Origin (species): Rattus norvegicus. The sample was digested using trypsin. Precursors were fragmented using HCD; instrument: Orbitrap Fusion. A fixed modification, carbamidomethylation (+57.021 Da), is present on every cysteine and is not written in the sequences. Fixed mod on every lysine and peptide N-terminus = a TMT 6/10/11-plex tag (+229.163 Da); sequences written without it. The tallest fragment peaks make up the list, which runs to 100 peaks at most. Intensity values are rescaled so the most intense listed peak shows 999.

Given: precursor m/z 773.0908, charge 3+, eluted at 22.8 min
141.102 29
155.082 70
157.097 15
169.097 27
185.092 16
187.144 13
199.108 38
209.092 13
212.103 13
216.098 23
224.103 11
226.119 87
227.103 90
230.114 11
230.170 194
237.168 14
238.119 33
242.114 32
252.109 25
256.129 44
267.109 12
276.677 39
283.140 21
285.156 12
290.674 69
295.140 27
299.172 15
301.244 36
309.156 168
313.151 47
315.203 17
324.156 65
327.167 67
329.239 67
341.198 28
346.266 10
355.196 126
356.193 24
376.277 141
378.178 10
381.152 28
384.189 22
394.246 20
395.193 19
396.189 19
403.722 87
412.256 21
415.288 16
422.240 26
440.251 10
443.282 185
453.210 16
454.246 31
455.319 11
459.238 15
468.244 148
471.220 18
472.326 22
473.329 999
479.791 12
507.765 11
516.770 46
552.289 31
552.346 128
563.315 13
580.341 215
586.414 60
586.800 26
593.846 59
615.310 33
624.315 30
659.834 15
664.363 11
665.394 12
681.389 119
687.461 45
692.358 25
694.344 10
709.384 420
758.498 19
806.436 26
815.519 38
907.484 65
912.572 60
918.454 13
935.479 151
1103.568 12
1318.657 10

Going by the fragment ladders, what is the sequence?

The precursor ion (m/z 773.0908, charge 3+) has a neutral mass of 2316.251 Da.

From a start of water plus a proton (19.018), the y ions read from the C-terminal end:
y1 376.277: +357.259 = K(+229.16)
y2 473.329: +97.052 = P
y3 586.414: +113.085 = L/I
y4 687.461: +101.047 = T
y5 758.498: +71.037 = A
y6 815.519: +57.021 = G
y7 912.572: +97.053 = P
Subtract the last y ion from the whole peptide (MH+): 1404.69 = an unassigned stretch

Beginning at a proton (1.007), read the b ions from the N-terminus:
b1 329.239: +328.232 = V with the terminal +229.16
b2 443.282: +114.043 = N
b3 580.341: +137.059 = H
b4 709.384: +129.043 = E
b5 806.436: +97.052 = P
b6 935.479: +129.043 = E
b8 1103.568: +168.089 = perhaps A + P (order unknown)
b 1318.657: +215.089 = perhaps N + T, or Q + S (order unknown)

The complement of y 912.572 lies 87.04 from b 1318.657: S

Reading, N- to C-terminus: VNHEPE{168.089}{215.089}SPGATLPK (unresolved stretches are given as masses). Read L as L or I.

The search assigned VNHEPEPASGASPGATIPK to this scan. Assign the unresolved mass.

PA accounts for the 168.089 gap (calc. 168.090).
SGA accounts for the 215.089 gap (calc. 215.091).
Peptide mass: 2316.248 Da (calculated).

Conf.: almost certain
Marked peaks: 376.277 (y(1)) | 473.329 (y(2)) | 237.168 (y(2)²⁺) | 586.414 (y(3)) | 687.461 (y(4)) | 758.498 (y(5)) | 815.519 (y(6)) | 912.572 (y(7)) | 329.239 (b(1)) | 443.282 (b(2)) | 580.341 (b(3)) | 290.674 (b(3)²⁺) | 709.384 (b(4)) | 355.196 (b(4)²⁺) | 806.436 (b(5)) | 403.722 (b(5)²⁺) | 935.479 (b(6)) | 468.244 (b(6)²⁺) | 516.770 (b(7)²⁺) | 1103.568 (b(8)) | 552.289 (b(8)²⁺) | 624.315 (b(10)²⁺) | 1318.657 (b(11)) | 659.834 (b(11)²⁺) | 455.319 (y(2)-H2O) | 563.315 (b(3)-NH3) | 692.358 (b(4)-NH3) | 918.454 (b(6)-NH3) | 459.238 (b(6)-H2O²⁺) | 507.765 (b(7)-H2O²⁺) | 586.800 (b(9)-H2O²⁺) | 615.310 (b(10)-H2O²⁺) | 694.344 (b(12)-H2O²⁺) | 301.244 (a(1)) | 415.288 (a(2)) | 552.346 (a(3)) | 681.389 (a(4)) | 907.484 (a(6)) | 141.102 (int(PA-CO)) | 155.082 (int(PG)) | 157.097 (int(SP-CO)) | 169.097 (int(PA)) | 185.092 (int(SP)) | 199.108 (int(EP-CO)) | 209.092 (int(EP-H2O)) | 212.103 (int(GAT-H2O)) | 216.098 (int(ASG)) | 224.103 (int(SPG-H2O)) | 226.119 (int(PGA)) | 227.103 (int(EP)) | 230.114 (int(GAT)) | 238.119 (int(PAS-H2O)) | 242.114 (int(SPG)) | 252.109 (int(NH)) | 256.129 (int(PAS)) | 267.109 (int(HE)) | 313.151 (int(PASG)) | 324.156 (int(PEP)) | 327.167 (int(PGAT)) | 381.152 (int(NHE)) | 384.189 (int(PASGA)) | 395.193 (int(PEPA)) | 440.251 (int(PGATI)) | 471.220 (int(PASGAS)) | 230.170 (tag ion)